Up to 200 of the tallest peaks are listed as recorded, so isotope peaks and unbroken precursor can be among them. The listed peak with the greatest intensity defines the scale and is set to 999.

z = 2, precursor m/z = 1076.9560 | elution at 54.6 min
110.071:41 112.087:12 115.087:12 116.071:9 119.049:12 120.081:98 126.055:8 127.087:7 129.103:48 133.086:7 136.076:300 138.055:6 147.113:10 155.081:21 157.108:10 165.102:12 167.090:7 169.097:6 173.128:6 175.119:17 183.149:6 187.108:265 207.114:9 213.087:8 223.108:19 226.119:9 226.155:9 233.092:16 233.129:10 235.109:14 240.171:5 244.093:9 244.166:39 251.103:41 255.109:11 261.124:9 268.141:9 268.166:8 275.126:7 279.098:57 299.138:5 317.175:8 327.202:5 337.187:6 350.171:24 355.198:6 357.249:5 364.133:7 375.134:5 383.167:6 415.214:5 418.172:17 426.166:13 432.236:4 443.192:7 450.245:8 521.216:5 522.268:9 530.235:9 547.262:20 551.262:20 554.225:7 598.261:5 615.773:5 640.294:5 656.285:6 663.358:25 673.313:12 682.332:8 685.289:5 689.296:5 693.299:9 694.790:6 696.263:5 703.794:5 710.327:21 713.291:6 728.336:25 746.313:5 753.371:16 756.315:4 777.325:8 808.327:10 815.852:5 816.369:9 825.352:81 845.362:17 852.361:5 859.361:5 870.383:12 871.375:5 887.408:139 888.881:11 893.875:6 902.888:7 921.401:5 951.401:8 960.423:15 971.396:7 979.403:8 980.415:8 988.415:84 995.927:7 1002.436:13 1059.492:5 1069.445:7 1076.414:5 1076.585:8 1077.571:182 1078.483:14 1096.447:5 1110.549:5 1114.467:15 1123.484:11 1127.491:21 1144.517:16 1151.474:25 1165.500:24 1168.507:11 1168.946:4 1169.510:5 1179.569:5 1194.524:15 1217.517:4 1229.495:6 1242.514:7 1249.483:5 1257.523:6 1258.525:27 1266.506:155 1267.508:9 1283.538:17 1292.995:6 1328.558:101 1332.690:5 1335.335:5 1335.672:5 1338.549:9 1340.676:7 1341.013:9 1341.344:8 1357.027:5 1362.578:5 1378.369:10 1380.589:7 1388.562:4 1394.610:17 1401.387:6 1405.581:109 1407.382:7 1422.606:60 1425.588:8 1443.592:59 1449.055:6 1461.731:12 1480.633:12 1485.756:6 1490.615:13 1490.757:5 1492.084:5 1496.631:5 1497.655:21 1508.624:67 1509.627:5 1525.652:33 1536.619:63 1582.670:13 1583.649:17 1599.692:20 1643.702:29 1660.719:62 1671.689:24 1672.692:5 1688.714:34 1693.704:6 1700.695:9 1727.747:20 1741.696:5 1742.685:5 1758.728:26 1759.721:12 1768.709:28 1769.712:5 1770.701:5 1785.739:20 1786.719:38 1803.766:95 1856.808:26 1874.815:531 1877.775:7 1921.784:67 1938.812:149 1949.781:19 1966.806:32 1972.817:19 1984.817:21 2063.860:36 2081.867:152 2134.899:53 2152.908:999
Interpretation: YDFQRDYYDRMYSYPA, high, 99%
Chemical formula: C99H129N23O30S | Precursor error: -1.0 ppm | Share of listed intensity explained: 64% | Bonds covered: 13 of 15 | Protein match: Heterogeneous nuclear ribonucleoproteins C1/C2 (HNRNPC, P07910) | Residues: 126-141 | Taxon: Homo sapiens | Observed mass: 2151.897 Da | Order not fixed by the main ion series: Y1-D2, Y12-S13
Interpreted peaks:
mz,ion
187.108,y2 +PA
350.171,y3 +Y
887.408,y7
1002.436,y8 +D
1165.500,y9 +Y
1328.558,y10 +Y
1443.592,y11 +D
1599.692,y12 +R
1727.747,y13 +Q
1874.815,y14 +F
279.098,b2 +YD
426.166,b3 +F
554.225,b4 +Q
710.327,b5 +R
825.352,b6 +D
988.415,b7 +Y
1151.474,b8 +Y
1266.506,b9 +D
1422.606,b10 +R
777.325,b11^2 +M
1966.806,b14 +YSY
2063.860,b15 +P
169.097,y2-H2O
713.291,y6-H2O
870.383,y7-NH3
1425.588,y11-H2O
1582.670,y12-NH3
1856.808,y14-H2O
1972.817,y15-NH3
693.299,b5-NH3
808.327,b6-NH3
971.396,b7-NH3
1249.483,b9-NH3
1405.581,b10-NH3
1536.619,b11-NH3
1785.739,b13-H2O
1786.719,b13-NH3
1949.781,b14-NH3
251.103,a2
682.332,a5
960.423,a7
1123.484,a8
1394.610,a10
1938.812,a14
2152.908,p
233.129,internal YP-CO
261.124,internal YP
432.236,internal FQR
547.262,internal DFQR
598.261,internal RDYY
112.087,immonium R-NH3
120.081,immonium F
136.076,immonium Y
1267.508,b9+i

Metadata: The sample analysed here came from Homo sapiens. Sample details: material: lung tumor tissue; clinical group: non-small cell lung carcinoma; extract: MHC class I immunoprecipitation (W6/32), eluted peptides. Protease digestion: not performed. Acquisition was done on orbitrap.